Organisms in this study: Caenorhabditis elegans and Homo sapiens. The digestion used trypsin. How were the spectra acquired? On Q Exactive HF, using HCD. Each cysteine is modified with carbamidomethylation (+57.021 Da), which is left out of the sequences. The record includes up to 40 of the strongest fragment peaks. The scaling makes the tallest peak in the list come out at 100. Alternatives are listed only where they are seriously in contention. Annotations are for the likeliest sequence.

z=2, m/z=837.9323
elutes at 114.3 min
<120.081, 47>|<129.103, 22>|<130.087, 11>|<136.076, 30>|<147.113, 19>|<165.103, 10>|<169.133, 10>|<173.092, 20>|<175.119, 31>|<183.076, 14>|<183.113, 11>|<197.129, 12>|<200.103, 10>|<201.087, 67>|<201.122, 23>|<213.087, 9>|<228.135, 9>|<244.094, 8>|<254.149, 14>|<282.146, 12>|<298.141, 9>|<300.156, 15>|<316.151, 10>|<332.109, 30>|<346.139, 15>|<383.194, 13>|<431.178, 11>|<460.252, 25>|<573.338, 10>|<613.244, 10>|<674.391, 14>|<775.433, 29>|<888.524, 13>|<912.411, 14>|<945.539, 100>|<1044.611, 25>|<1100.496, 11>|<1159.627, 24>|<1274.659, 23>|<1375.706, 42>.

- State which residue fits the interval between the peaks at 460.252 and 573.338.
  Taking the difference yields 113.086, in agreement with leucine or isoleucine (L/I), residue mass 113.084.

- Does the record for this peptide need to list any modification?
  No, none to report.

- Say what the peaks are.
  a2 (173.092), y1 (175.119), b2-H2O (183.076), internal VT-H2O (183.113), b2 (201.087), internal VT (201.122), b3-H2O (282.146), internal VTD-H2O (298.141), b3 (300.156), internal VTD (316.151), internal TDD (332.109), b4-H2O (383.194), internal VTDD (431.178), y4 (460.252), y5 (573.338), b6-H2O (613.244), y6 (674.391), y7 (775.433), y8 (888.524), y9 (945.539), y10 (1044.611), y11 (1159.627), y12 (1274.659), y13 (1375.706)

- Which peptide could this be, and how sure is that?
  {"EAVTDDVGLTTIGVER": "confident"}